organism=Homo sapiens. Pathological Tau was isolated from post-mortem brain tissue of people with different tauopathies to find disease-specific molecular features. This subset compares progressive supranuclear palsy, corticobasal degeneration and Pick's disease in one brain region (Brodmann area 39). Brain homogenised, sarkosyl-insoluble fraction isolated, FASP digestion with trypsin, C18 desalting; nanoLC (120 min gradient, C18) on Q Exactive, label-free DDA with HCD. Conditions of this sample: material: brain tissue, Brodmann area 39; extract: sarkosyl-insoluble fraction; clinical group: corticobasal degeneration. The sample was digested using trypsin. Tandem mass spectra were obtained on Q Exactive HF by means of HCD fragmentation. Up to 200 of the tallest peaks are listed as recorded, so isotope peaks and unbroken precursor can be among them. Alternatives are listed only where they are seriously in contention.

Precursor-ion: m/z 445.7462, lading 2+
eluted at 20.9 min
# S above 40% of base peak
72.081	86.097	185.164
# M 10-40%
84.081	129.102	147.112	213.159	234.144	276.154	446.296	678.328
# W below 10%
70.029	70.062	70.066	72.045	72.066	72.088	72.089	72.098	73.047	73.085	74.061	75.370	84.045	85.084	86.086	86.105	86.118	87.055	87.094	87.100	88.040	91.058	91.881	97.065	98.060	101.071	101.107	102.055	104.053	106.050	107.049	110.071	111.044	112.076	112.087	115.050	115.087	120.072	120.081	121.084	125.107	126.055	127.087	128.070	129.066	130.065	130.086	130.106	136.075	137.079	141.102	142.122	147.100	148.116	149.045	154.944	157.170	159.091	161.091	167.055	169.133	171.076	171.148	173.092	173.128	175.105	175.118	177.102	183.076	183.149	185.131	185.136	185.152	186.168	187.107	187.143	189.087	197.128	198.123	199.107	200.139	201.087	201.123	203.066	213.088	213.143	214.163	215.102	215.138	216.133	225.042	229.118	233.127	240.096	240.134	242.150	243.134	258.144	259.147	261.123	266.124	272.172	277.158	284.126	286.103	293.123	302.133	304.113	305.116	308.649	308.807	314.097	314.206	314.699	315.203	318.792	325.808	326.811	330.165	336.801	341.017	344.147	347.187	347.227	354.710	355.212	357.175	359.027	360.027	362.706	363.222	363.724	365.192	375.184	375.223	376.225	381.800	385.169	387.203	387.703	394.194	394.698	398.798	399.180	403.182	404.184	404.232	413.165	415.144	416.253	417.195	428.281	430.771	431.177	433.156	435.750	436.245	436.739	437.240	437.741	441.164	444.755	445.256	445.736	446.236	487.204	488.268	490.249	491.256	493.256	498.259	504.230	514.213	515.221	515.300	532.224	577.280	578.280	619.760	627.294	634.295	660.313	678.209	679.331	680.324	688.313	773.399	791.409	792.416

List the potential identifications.
VLTSDVEK
Estimated confidence: almost certain

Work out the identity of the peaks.
72.081 [V immonium] | 74.061 [T immonium] | 84.045 [E-H2O immonium] | 84.081 [K-NH3 immonium] | 85.084 [K-NH3 immonium M+1] | 86.097 [L/I immonium] | 88.040 [D immonium] | 101.107 [K immonium] | 102.055 [E immonium] | 129.102 [y1-H2O] | 130.086 [y1-NH3] | 130.106 [y1-H2O M+1] | 147.112 [y1] | 148.116 [y1 M+1] | 161.091 [internal TS-CO] | 171.076 [internal TS-H2O] | 185.164 [a2] | 186.168 [a2 M+1] | 187.107 [internal DV-CO] | 187.143 [internal LT-CO] | 189.087 [internal TS] | 197.128 [internal LT-H2O] | 201.123 [internal VE-CO] | 203.066 [internal SD] | 213.159 [b2] | 214.163 [b2 M+1] | 215.102 [internal DV] | 215.138 [internal LT] | 229.118 [internal VE] | 258.144 [y2-H2O] | 259.147 [y2-H2O M+1] | 276.154 [y2] | 277.158 [y2 M+1] | 286.103 [internal TSD-H2O] | 302.133 [internal SDV] | 304.113 [internal TSD] | 305.116 [internal TSD M+1] | 314.206 [b3] | 344.147 [internal DVE] | 375.223 [y3] | 376.225 [y3 M+1] | 387.203 [y7-H2O(2+)] | 387.703 [y7-H2O(2+) M+1] | 403.182 [internal TSDV] | 404.184 [internal TSDV M+1] | 417.195 [internal LTSD] | 431.177 [internal SDVE] | 436.739 [prec-H2O(2+)] | 437.240 [prec-H2O(2+) M+1] | 490.249 [y4] | 491.256 [y4 M+1] | 498.259 [b5-H2O] | 577.280 [y5] | 578.280 [y5 M+1] | 660.313 [y6-H2O] | 678.328 [y6] | 679.331 [y6 M+1] | 773.399 [y7-H2O] | 791.409 [y7] | 792.416 [y7 M+1]

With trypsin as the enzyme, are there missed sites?
No, none.

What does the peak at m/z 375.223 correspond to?
m/z 375.223 is assigned as y3, that is, the last 3 residues (VEK), charge 1+.

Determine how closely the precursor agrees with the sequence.
From the calculated m/z, 445.7451, an error of +2.5 ppm follows.